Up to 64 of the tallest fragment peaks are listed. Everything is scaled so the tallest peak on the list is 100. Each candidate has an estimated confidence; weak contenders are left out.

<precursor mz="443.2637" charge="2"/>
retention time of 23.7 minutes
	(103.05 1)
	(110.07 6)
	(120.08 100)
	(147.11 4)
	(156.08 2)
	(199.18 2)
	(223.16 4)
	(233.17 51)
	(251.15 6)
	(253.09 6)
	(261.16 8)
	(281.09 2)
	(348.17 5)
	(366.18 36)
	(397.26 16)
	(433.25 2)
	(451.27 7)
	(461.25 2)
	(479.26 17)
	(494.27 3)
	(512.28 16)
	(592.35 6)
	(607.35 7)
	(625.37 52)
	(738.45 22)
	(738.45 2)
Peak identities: {"y1 +K": 147.11, "y3 +HL": 397.26, "y4 +D": 512.28, "y5 +L": 625.37, "y6 +L": 738.45, "b2 +FL": 261.16, "y4-H2O": 494.27, "y5-H2O": 607.35, "a2": 233.17, "internal HL-CO": 223.16, "internal HL": 251.15, "internal DH": 253.09, "internal LDH": 366.18, "internal LLDH": 479.26, "immonium H": 110.07, "immonium F": 120.08}
Candidate peptides:
  FLLDHLK, more likely than not, 75%
  FLIDHIK, less likely, 20%
Leucine and isoleucine cannot be told apart here.

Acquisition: For digestion, trypsin was used.